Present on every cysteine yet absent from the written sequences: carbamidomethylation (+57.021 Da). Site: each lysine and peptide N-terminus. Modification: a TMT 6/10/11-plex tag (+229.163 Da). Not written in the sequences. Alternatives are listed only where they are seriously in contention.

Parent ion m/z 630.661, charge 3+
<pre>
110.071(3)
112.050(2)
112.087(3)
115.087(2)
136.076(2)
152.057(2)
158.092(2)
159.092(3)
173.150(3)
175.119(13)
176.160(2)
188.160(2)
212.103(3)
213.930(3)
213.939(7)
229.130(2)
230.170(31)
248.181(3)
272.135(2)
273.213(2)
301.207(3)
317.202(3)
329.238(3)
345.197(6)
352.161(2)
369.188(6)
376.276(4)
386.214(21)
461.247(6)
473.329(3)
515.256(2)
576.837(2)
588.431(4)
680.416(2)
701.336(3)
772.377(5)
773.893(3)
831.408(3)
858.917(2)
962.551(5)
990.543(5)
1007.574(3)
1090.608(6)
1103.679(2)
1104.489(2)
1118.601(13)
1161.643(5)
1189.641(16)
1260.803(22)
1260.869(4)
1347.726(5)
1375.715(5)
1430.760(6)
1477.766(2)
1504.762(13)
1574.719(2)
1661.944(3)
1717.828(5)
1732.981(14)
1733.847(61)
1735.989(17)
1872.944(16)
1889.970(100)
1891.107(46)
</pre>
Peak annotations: 175.119 is y_1; 386.214 is y_3; 515.256 is y_4; 701.336 is y_5; 772.377 is y_6; 345.197 is b_1; 990.543 is b_4; 1118.601 is b_5; 1189.641 is b_6; 1375.715 is b_7; 1504.762 is b_8; 158.092 is y_1-NH3; 272.135 is y_2-NH3; 369.188 is y_3-NH3; 317.202 is a_1; 962.551 is a_4; 1090.608 is a_5; 1161.643 is a_6; 1347.726 is a_7; 1889.970 is precursor; 112.087 is immonium R-NH3; 159.092 is immonium W; 230.170 is whole tag
Candidates:
#1 DKCQQAWEPNR, very high, 99%
Modifications: only the fixed ones
Chemical formula: C75[13C]8H130N22[15N]2O24S
Calculated monoisotopic mass: 1888.9620 Da
Intensity explained: 50%
Protein: Plexin-A2 (PLXNA2, O75051)
Species: Homo sapiens
Precursor neutral mass: 1888.961 Da

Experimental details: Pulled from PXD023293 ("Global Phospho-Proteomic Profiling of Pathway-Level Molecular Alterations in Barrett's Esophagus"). The sample analysed here came from Homo sapiens. Protease: trypsin. MS instrument: Q Exactive HF-X. These are deconvoluted peaks, so an ion of higher charge, the precursor included, can appear at its 1+ m/z.